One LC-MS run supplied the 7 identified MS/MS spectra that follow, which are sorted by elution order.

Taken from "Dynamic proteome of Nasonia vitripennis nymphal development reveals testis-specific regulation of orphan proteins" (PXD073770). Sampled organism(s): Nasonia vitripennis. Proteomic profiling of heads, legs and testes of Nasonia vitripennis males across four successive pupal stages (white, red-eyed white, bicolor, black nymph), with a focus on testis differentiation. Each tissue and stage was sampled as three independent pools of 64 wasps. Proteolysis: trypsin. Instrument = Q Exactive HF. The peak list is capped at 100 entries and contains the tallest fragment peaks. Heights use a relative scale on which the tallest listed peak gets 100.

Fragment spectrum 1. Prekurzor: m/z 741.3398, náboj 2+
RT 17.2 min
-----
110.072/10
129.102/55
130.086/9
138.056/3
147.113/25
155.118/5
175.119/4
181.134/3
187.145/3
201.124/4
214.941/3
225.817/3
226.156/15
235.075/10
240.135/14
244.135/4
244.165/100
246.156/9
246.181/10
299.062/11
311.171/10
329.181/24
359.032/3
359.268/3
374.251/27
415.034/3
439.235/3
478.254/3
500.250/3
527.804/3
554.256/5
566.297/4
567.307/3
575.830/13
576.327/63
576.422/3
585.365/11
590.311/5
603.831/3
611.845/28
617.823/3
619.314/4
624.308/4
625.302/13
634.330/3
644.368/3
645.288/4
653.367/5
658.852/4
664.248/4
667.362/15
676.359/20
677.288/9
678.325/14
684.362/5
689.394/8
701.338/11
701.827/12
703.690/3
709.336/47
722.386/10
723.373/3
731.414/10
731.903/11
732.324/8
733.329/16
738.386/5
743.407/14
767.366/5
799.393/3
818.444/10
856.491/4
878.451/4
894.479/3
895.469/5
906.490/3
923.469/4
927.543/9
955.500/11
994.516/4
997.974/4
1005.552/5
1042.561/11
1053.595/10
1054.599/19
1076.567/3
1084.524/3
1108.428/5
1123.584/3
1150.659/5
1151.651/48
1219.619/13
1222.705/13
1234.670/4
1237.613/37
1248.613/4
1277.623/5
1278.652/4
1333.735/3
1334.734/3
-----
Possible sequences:
#1 SM(ox)YEHELSDARK: 0.90
Monoisotopic mass: 1480.6616 Da; Observed mass: 1480.665 Da
Fragment ions: 129.10: y1-H2O; 709.34: parent-CH4SO(2+); 374.25: y3; 147.11: y1; 955.50: y8; 235.08: b2; 110.07: imm. H; 818.44: y7; 130.09: y1-NH3; 689.39: y6; 732.32: parent-H2O(2+); 1108.43: b9; 664.25: b5; 624.31: y10(2+); 478.25: y8(2+); 1084.52: y9
Another precursor seems to contribute: KEAPPNEKPEIVK, 2+, precursor 739.91. Ions: 246.18: y2; 329.18: b3; 359.27: y3; 585.37: y5; 1053.60: y9

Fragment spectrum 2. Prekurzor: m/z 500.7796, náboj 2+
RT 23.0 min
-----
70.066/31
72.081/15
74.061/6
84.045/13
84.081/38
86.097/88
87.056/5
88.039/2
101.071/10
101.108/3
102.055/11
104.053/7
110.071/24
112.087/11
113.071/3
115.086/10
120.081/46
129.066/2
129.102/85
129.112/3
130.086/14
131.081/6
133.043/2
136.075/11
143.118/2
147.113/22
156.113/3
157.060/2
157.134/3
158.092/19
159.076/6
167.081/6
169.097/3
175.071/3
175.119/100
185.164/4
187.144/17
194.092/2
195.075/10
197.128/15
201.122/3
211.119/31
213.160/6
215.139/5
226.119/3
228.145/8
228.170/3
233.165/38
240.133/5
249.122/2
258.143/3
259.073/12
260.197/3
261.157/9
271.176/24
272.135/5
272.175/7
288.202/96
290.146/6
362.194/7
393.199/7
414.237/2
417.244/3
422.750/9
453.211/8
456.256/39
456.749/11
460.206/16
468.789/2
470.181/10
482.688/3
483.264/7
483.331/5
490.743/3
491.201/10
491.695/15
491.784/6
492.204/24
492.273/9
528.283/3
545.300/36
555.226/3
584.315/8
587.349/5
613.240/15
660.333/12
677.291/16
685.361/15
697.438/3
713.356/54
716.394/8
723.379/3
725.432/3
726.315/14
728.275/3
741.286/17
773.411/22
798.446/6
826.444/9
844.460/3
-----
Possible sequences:
#1 ARLDQELR: 0.99
Monoisotopic mass: 999.5461 Da; Observed mass: 999.545 Da
Fragment ions: 175.12: y1; 288.20: y2; 86.10: imm. L/I; 713.36: b6; 456.26: b4; 545.30: y4; 211.12: b2-NH3; 271.18: y2-NH3; 773.41: y6; 158.09: y1-NH3; 685.36: a6; 84.05: imm. E-H2O; 660.33: y5; 456.75: y7-NH3(2+); 102.06: imm. E; 112.09: imm. R-NH3; 101.07: imm. Q; 826.44: b7; 584.32: b5; 228.15: b2; 798.45: a7; 129.11: imm. R; 417.24: y3; 528.28: y4-NH3; 88.04: imm. D

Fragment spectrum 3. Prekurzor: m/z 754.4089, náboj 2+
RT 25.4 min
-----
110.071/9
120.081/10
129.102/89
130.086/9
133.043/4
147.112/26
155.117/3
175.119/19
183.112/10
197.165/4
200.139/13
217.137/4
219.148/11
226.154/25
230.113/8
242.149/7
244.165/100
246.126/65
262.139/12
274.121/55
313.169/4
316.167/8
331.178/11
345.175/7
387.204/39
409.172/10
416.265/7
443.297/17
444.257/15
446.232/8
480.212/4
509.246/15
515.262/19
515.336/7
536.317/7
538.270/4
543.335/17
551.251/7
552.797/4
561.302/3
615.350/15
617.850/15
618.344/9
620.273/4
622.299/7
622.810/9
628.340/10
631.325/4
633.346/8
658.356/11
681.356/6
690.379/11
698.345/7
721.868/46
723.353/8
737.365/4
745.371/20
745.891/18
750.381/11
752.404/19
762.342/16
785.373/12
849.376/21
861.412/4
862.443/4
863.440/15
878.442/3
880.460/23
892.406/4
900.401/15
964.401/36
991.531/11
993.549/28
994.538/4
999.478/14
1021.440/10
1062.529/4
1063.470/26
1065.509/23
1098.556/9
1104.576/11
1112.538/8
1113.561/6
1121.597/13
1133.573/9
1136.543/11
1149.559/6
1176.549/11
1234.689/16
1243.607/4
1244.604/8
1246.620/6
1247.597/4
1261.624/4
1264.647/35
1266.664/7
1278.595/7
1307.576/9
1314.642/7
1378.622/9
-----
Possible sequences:
#1 C(cam)LLQIQHGDAKPK: 0.99
Monoisotopic mass: 1506.7977 Da; Observed mass: 1506.803 Da
Fragment ions: 244.17: y2; 129.10: y1-H2O; 246.13: a2; 274.12: b2; 387.20: b3; 1264.65: b11; 993.55: y9; 147.11: y1; 226.15: y2-H2O; 880.46: y8; 1065.51: b9; 752.40: y7; 515.26: b4; 745.89: parent-NH3(2+); 443.30: y4; 1234.69: y11; 615.35: y6; 617.85: y11(2+); 863.44: y8-NH3; 1121.60: y10; 200.14: AK internal; 1104.58: y10-NH3; 1136.54: b10; 628.34: b5; 130.09: y1-NH3; 110.07: imm. H; 242.15: LQ internal; 681.36: b12(2+); 1246.62: b11-H2O; 862.44: y8-H2O; 552.80: y10-NH3(2+); 1247.60: b11-NH3; 133.04: a1; 561.30: y10(2+)

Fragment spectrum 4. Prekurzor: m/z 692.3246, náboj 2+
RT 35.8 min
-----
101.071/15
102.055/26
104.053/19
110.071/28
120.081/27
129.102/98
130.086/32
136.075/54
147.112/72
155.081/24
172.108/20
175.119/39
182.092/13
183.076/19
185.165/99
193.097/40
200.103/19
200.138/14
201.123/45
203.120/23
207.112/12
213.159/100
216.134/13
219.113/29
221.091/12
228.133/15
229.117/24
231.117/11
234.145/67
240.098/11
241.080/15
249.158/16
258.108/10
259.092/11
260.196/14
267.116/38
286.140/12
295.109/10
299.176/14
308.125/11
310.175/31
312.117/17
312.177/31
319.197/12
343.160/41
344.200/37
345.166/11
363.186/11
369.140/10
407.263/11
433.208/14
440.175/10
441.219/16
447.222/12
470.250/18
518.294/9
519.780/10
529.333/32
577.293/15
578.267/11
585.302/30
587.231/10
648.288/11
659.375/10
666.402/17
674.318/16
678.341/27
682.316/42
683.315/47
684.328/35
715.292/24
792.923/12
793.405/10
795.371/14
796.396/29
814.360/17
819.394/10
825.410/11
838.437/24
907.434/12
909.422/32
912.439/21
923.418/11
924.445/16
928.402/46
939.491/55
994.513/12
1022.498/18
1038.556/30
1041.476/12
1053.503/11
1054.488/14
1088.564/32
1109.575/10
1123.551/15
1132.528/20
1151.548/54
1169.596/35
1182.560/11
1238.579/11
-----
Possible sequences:
#1 DLNINVQC(cam)DHR: 0.99
Monoisotopic mass: 1382.6361 Da; Observed mass: 1382.635 Da
Fragment ions: 683.32: parent-H2O(2+); 928.40: y7; 201.12: a2; 343.16: b3; 175.12: y1; 312.18: y2; 110.07: imm. H; 229.12: b2; 715.29: y5; 814.36: y6; 101.07: imm. Q; 1041.48: y8; 578.27: y9(2+); 587.23: y4
Another precursor seems to contribute: VIMVTGDHPITAK, 2+, precursor 691.38. Ions: 147.11: y1; 213.16: b2; 319.20: y3; 344.20: b3; 529.33: y5; 838.44: y8; 939.49: y9; 1038.56: y10; 1169.60: y11

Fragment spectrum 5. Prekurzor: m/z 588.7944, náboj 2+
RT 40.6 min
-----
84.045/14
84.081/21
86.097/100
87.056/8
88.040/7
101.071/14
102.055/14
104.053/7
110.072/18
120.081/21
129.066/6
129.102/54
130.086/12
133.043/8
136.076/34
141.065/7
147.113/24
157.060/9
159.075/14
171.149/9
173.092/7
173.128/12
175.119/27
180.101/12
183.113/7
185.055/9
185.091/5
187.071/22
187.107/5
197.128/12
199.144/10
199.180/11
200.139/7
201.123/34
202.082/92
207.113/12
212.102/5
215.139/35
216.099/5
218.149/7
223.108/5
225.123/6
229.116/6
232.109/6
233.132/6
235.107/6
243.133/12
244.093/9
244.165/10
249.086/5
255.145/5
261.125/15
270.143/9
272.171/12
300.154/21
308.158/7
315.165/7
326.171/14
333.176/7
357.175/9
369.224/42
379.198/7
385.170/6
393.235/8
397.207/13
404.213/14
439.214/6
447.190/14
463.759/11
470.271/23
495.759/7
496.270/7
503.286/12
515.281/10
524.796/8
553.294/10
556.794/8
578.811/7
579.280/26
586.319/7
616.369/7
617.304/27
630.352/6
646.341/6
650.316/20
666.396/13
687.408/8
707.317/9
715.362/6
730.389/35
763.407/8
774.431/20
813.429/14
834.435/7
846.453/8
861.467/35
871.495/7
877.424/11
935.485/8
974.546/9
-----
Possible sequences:
#1 GELM(ox)IM(ox)TPPR: 0.90
Monoisotopic mass: 1175.5679 Da; Observed mass: 1175.574 Da
Fragment ions: 86.10: imm. L/I; 369.22: y3; 730.39: y6; 175.12: y1; 617.30: y5; 470.27: y4; 187.07: b2; 300.15: b3; 102.06: imm. E; 159.08: a2; 813.43: y7-CH4SO; 84.05: imm. E-H2O; 447.19: b4; 666.40: y6-CH4SO; 272.17: y2; 877.42: y7; 463.76: y8-CH4SO(2+); 556.79: parent-CH4SO(2+); 104.05: imm. M; 495.76: y8(2+); 439.21: y7(2+); 255.15: y2-NH3
Another precursor seems to contribute: SNISSAIVAADK, 2+, precursor 588.32. Ions: 147.11: y1; 202.08: b2; 315.17: b3; 333.18: y3; 404.21: y4; 616.37: y6; 774.43: y8; 861.47: y9; 974.55: y10

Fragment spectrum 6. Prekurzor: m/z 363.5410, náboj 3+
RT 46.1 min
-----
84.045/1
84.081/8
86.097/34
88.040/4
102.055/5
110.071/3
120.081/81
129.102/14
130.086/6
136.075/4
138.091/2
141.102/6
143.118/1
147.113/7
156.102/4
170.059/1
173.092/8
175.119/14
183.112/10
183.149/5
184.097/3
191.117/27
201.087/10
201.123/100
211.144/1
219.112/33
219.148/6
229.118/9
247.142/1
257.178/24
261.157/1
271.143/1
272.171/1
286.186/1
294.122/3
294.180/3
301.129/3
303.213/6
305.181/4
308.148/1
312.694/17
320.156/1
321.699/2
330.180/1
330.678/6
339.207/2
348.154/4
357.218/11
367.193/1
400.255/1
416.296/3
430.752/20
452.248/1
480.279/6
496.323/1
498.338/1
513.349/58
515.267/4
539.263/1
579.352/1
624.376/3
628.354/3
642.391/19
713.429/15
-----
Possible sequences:
#1 DLFAEPIKR: 0.99
Monoisotopic mass: 1087.6026 Da; Observed mass: 1087.601 Da
Fragment ions: 201.12: a2; 120.08: imm. F; 513.35: y4; 86.10: imm. L/I; 219.11: FA internal; 191.12: FA-CO internal; 257.18: y4(2+); 430.75: y7(2+); 642.39: y5; 312.69: y5-H2O(2+); 713.43: y6; 175.12: y1; 357.22: y6(2+); 201.09: AE internal; 229.12: b2; 84.08: imm. K-NH3; 173.09: AE-CO internal; 303.21: y2; 102.06: imm. E; 183.15: PI-CO internal; 88.04: a1; 348.15: FAE internal; 416.30: y3; 624.38: y5-H2O; 321.70: y5(2+); 84.05: imm. E-H2O; 496.32: y4-NH3; 286.19: y2-NH3; 261.16: LF internal; 211.14: PI internal

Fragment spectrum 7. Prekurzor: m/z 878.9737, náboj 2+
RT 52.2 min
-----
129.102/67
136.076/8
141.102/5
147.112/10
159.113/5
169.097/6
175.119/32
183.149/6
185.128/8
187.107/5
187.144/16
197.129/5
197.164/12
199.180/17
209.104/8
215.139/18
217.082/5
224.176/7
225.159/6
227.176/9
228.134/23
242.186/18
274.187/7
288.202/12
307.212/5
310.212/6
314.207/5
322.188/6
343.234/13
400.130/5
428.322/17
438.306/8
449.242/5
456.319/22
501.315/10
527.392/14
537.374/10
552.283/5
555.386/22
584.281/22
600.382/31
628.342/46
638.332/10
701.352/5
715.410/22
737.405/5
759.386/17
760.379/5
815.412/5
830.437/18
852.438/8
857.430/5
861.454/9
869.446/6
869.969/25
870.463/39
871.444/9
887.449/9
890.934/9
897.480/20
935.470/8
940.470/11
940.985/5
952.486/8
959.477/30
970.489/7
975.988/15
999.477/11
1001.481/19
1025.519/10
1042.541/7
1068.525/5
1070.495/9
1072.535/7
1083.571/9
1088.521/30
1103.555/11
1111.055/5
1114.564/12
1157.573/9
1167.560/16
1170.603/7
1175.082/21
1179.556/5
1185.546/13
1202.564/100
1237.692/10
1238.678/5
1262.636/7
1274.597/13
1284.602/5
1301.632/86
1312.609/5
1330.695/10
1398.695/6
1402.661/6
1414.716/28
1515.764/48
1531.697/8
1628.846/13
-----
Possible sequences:
#1 KLTIVNEEDDVNVIR: 0.99
Monoisotopic mass: 1755.9367 Da; Observed mass: 1755.933 Da
Fragment ions: 1202.56: y10; 1301.63: y11; 1515.76: y13; 870.46: parent-NH3(2+); 175.12: y1; 600.38: y5; 959.48: y8; 1088.52: y9; 1414.72: y12; 869.97: parent-H2O(2+); 555.39: b5; 715.41: y6; 456.32: b4; 215.14: LT internal; 830.44: y7; 242.19: b2; 428.32: a4; 187.14: LT-CO internal; 527.39: a5; 343.23: b3; 1185.55: y10-NH3; 1628.85: y14; 288.20: y2; 537.37: b5-H2O; 1025.52: b9-NH3; 501.32: y4; 1157.57: b10; 438.31: b4-H2O; 1042.54: b9; 224.18: b2-H2O; 225.16: b2-NH3; 1284.60: y11-NH3; 314.21: TIV internal; 197.13: LT-H2O internal
Another precursor seems to contribute: IIEQC(cam)LNQMPAGEVR, 2+, precursor 879.44. Ions: 227.18: b2; 274.19: y2; 628.34: y6; 759.39: y7; 1001.48: y9; 1114.56: y10; 1274.60: y11; 1402.66: y12; 1531.70: y13